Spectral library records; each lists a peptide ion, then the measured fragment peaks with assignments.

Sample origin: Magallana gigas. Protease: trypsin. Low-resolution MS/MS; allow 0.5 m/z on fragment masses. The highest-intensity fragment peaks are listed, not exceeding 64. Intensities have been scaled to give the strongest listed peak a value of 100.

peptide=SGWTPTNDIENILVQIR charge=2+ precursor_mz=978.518
[416.3, 31.76] y(3)
[432.2, 8.01] b(4)
[515.3, 26.66] y(4)
[516.3, 7.30] y(4) isotope
[615.4, 10.44]
[628.5, 43.12] y(5)
[629.5, 17.08] y(5) isotope
[659.4, 11.91]
[719.4, 17.76]
[741.6, 9.96] y(6)
[753.9, 7.72] y(13)-H2O++
[763.2, 100.00] y(13)++
[763.9, 7.34]
[804.7, 7.93] y(14)-H2O++
[806.4, 18.40]
[813.8, 53.42] y(14)++
[822.5, 12.45]
[855.6, 15.80] y(7)
[898.1, 7.39]
[904.8, 8.34]
[906.7, 10.13] y(15)++
[907.5, 17.35]
[935.5, 27.42]
[954.5, 11.66] b(9)-H2O
[960.8, 26.68]
[961.5, 27.22]
[962.6, 7.78]
[966.5, 7.49] y(8)-H2O
[969.6, 13.09] precursor-H2O++
[984.6, 9.00] y(8)
[1004.3, 7.43]
[1022.4, 32.86]
[1097.7, 8.76] y(9)
[1101.5, 6.86] b(10)
[1117.6, 8.60]
[1135.5, 20.75]
[1151.7, 11.91]
[1164.9, 7.80]
[1171.8, 11.55]
[1212.6, 12.81] y(10)
[1213.6, 15.54]
[1214.7, 8.85]
[1215.6, 10.11] b(11)
[1238.7, 9.30]
[1264.4, 8.18]
[1280.6, 9.31]
[1298.5, 42.90]
[1310.6, 8.52] b(12)-H2O
[1311.6, 12.46] b(12)-NH3
[1326.7, 7.20] y(11)
[1328.6, 18.07] b(12)
[1329.6, 11.33] b(12) isotope
[1411.7, 11.71]
[1424.7, 8.74] b(13)-NH3
[1441.7, 10.77] b(13)
[1442.8, 6.82] b(13) isotope
[1522.8, 8.58] b(14)-H2O
[1523.8, 9.59] b(14)-NH3
[1524.8, 60.55] y(13)
[1525.8, 39.75] y(13) isotope
[1540.8, 18.63] b(14)
[1541.8, 12.23] b(14) isotope
[1782.0, 7.48] b(16)
[1782.9, 10.02] b(16) isotope
Estimated confidence: 90%

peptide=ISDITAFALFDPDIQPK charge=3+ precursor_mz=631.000
[244.2, 18.46] y(2)
[263.2, 7.06]
[349.4, 45.90] y(6)++
[372.3, 12.18] y(3)
[401.4, 7.64]
[402.3, 7.31]
[406.8, 14.27] y(7)++
[410.4, 11.08] b(8)++
[429.3, 9.38] b(4)
[447.2, 19.37]
[466.8, 20.56] b(9)++
[480.4, 24.87] y(8)++
[536.8, 37.04] y(9)++
[540.4, 30.27] b(10)++
[569.2, 11.20]
[571.5, 9.04]
[572.5, 33.01] y(10)++
[585.3, 9.02]
[594.3, 19.75]
[595.4, 9.28]
[597.6, 7.42]
[600.2, 12.44]
[601.3, 18.91] b(6)
[602.4, 9.67] b(6) isotope
[612.4, 9.89]
[613.4, 21.25]
[614.4, 13.42]
[616.5, 8.61]
[618.9, 9.67]
[621.6, 20.31]
[646.0, 15.20] y(11)++
[665.4, 9.44]
[668.6, 7.01]
[697.4, 100.00] y(6)
[698.4, 17.87] y(6) isotope
[706.4, 6.84]
[716.2, 6.93]
[730.3, 9.95] b(7)-H2O
[732.1, 10.38] y(13)++
[739.7, 8.10]
[748.4, 47.46] b(7)
[749.6, 12.15]
[751.7, 7.87]
[760.6, 19.43] b(14)++
[764.4, 6.91]
[766.4, 9.53]
[792.7, 7.98]
[801.5, 12.71]
[812.5, 75.63] y(7)
[813.5, 16.81] y(7) isotope
[815.6, 8.46] b(15)-H2O++
[819.4, 64.75] b(8)
[820.4, 18.73] b(8) isotope
[824.7, 19.15] b(15)++
[829.4, 12.94]
[914.5, 6.94] b(9)-H2O
[932.5, 65.62] b(9)
[933.4, 17.04] b(9) isotope
[959.5, 48.19] y(8)
[960.5, 18.46] y(8) isotope
[1035.6, 7.67]
[1079.5, 12.76] b(10)
[1194.5, 12.70] b(11)
[1195.5, 7.02] b(11) isotope
Estimated confidence: 99%